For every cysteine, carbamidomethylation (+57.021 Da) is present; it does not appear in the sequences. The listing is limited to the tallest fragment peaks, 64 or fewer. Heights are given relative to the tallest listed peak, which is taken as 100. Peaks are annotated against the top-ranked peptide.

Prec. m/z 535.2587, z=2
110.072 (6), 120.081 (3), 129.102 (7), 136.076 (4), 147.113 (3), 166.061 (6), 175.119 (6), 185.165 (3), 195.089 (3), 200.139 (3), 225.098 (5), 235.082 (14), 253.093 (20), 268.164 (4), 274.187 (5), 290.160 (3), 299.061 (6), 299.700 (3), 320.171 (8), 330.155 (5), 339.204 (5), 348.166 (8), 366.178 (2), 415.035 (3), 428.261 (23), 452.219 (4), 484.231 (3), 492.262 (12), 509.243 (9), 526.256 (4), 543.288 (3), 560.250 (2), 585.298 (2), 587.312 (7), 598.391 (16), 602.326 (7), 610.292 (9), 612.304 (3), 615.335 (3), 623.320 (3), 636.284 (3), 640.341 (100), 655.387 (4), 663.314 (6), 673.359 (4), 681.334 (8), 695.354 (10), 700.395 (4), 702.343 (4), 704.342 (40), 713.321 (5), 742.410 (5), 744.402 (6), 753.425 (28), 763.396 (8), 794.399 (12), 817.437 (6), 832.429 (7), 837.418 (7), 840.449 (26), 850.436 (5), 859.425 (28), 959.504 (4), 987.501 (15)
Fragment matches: 147.113 = y1+, 704.342 = y7+, 253.093 = b2+, 366.178 = b3+, 129.102 = y1-H2O+, 235.082 = b2-H2O+, 348.166 = b3-H2O+, 225.098 = a2+, 526.256 = precursor-H2O++, 110.072 = imm H
First choice: HDLMTGPNGK
Estimated probability: 0.90
Runners-up: none close
Modified residues: none
Chemical formula: C44H72N14O15S
Calculated mass: 1068.5022 Da
Error: +0.6 ppm
Matched intensity: 19%
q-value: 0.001
Taxon: Chlamydomonas reinhardtii
Neutral mass: 1068.503 Da
Order taken from the database: H1-D2, M4-G9

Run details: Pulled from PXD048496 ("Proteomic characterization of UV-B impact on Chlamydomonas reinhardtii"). In terms of species, the sample is from Chlamydomonas reinhardtii. Recorded for this sample: material: cells, membrane-enriched pellet; treatment: UV-B; time: 16 h; medium: High Salt Medium. The peptides come from proteins digested with trypsin. Instrument: Q Exactive HF.